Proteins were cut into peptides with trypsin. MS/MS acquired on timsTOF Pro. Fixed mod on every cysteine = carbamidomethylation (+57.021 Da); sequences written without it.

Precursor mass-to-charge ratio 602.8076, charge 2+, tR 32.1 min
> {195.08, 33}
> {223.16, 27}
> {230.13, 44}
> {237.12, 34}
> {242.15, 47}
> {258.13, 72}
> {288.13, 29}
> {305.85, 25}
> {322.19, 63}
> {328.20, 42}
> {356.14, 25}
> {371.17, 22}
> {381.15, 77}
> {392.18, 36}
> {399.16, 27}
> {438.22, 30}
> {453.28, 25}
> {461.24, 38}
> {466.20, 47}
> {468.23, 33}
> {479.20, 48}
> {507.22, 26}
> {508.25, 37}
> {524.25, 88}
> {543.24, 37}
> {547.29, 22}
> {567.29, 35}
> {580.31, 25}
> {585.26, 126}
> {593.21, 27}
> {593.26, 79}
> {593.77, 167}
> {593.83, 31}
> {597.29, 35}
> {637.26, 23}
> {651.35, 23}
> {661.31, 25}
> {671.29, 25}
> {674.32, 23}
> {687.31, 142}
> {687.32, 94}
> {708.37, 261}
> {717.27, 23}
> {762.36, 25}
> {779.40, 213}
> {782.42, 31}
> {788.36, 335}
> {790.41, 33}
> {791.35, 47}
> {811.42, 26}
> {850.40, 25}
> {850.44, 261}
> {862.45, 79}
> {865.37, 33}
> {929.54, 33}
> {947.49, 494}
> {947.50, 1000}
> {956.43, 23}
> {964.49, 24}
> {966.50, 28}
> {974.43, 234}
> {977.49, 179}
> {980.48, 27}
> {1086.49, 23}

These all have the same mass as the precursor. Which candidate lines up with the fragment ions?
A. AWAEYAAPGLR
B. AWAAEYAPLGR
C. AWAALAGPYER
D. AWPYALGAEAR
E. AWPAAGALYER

Candidate E, AWPAAGALYER.

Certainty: 99%
Annotation:
m/z 230.13: a2
m/z 242.15: int. GAL
m/z 258.13: b2
m/z 567.29: y10^2
m/z 580.31: y4
m/z 651.35: y5
m/z 708.37: y6
m/z 779.40: y7
m/z 850.44: y8
m/z 947.50: y9
Probable co-eluting peptide: QTWTYSDFR, 2+, precursor 602.27. Ions: y2 322.19, y4 524.25, y5 687.31, y6 788.36, y7 974.43